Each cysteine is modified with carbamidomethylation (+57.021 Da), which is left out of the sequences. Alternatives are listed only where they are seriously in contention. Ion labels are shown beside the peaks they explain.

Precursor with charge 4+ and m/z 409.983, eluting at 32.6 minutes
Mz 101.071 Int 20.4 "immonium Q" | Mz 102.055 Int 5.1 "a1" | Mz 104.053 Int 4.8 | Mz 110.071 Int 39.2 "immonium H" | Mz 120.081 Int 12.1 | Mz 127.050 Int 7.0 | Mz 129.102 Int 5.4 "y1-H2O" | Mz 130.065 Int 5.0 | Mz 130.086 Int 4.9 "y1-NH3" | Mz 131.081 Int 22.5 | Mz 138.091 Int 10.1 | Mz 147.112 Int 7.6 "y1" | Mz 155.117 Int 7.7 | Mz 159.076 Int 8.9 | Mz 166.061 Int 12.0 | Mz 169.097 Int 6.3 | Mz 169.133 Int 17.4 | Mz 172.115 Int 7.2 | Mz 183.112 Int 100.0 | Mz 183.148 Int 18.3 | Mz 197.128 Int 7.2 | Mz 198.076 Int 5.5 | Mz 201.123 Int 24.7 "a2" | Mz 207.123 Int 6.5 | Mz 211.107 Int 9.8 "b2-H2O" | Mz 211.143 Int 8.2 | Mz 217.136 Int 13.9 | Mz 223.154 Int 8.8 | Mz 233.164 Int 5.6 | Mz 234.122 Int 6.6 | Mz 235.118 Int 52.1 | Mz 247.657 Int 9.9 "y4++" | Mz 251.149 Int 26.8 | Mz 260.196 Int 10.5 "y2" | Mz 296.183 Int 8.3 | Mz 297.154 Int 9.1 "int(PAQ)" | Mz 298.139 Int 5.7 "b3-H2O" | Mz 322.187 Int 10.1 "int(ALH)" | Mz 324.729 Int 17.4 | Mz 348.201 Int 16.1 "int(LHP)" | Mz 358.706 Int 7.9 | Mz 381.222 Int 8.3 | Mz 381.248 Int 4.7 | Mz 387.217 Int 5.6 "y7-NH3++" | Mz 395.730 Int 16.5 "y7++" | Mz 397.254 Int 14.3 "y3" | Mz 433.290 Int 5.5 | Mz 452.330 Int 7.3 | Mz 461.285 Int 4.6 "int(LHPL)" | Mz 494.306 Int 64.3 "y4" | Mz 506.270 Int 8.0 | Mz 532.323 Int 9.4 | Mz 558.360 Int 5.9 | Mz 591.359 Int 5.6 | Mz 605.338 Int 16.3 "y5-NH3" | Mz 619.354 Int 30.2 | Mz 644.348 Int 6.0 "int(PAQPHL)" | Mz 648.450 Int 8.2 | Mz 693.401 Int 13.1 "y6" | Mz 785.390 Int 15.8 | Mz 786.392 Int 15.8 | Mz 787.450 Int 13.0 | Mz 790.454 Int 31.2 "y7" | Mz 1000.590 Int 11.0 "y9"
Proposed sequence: EVSALHPLPAQPHLK
Confidence in the match: firm, 99%
Close rivals: none in contention
Formula: C75H121N21O20 | Matched intensity: 40% | Bonds covered: 7 of 14 | Protein: Probable inactive tRNA-specific adenosine deaminase-like protein 3 (ADAT3, Q96EY9) | Protein's organism: Homo sapiens | Observed mass: 1635.903 Da

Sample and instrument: Species sampled: Homo sapiens. Proteolysis was carried out with trypsin. Fragmentation type: HCD.